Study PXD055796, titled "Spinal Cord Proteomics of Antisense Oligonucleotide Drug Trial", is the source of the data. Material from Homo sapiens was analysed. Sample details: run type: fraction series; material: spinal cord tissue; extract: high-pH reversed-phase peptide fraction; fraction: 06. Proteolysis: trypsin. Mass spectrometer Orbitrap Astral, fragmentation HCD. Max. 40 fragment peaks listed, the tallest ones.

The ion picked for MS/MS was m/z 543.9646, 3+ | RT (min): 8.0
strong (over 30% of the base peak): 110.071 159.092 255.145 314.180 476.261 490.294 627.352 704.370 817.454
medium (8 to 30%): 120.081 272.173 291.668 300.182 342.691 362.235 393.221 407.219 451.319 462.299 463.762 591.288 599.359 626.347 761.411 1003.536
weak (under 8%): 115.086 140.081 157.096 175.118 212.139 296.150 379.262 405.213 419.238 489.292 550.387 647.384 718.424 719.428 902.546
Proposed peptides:
#1 [TMTpro]-GQHWLLDGFPR 99%
Mass error: -1.7 ppm; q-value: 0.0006; Precursor neutral mass: 1628.872 Da; Residues whose order the peaks leave open: none
Peak annotations: [(110.07, "imm H"), (120.08, "imm F"), (159.09, "imm W"), (175.12, "y_1"), (255.15, "y_2-NH3"), (272.17, "y_2"), (296.15, "y_5(2+)"), (314.18, "b_3(2+)"), (362.24, "b_1"), (407.22, "b_4(2+)"), (419.24, "y_3"), (462.30, "a_2"), (463.76, "b_5(2+)"), (476.26, "y_4"), (490.29, "b_2"), (591.29, "y_5"), (599.36, "a_3"), (627.35, "b_3"), (704.37, "y_6"), (817.45, "y_7"), (1003.54, "y_8")]